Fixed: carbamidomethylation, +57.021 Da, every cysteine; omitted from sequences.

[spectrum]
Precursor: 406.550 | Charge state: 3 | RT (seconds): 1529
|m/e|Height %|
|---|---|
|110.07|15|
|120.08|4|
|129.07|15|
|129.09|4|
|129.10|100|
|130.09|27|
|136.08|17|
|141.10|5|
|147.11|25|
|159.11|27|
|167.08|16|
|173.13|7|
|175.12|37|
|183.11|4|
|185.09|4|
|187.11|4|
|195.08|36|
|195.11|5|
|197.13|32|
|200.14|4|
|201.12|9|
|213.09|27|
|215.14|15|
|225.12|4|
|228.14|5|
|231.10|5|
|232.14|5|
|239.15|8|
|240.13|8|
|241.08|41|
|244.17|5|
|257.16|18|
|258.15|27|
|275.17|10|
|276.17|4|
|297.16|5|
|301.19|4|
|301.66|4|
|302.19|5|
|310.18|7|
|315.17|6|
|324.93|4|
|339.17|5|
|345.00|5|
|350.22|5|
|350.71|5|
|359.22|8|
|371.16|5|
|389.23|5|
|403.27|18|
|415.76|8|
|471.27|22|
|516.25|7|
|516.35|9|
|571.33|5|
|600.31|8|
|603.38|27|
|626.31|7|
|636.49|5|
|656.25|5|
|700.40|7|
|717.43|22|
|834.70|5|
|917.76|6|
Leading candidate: EEELNSLKQK [secure]
Modifications: none; Molecular formula: C51H88N14O20; Bonds covered: 7 of 9; Taxon: Homo sapiens; Residues the ladder does not order: none
What each peak is:
147.11,y1
275.17,y2
403.27,y3
516.35,y4
603.38,y5
302.19,y5++
717.43,y6
359.22,y6++
415.76,y7++
129.10,y1-H2O
130.09,y1-NH3
257.16,y2-H2O
258.15,y2-NH3
700.40,y6-NH3
350.71,y6-NH3++
471.27,y8-H2O++
241.08,b2-H2O
231.10,a2
297.16,LNS-H2O internal
315.17,LNS internal

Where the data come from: The sample derives from Homo sapiens. Proteolytic enzyme: trypsin. The technique used to fragment the peptides was HCD.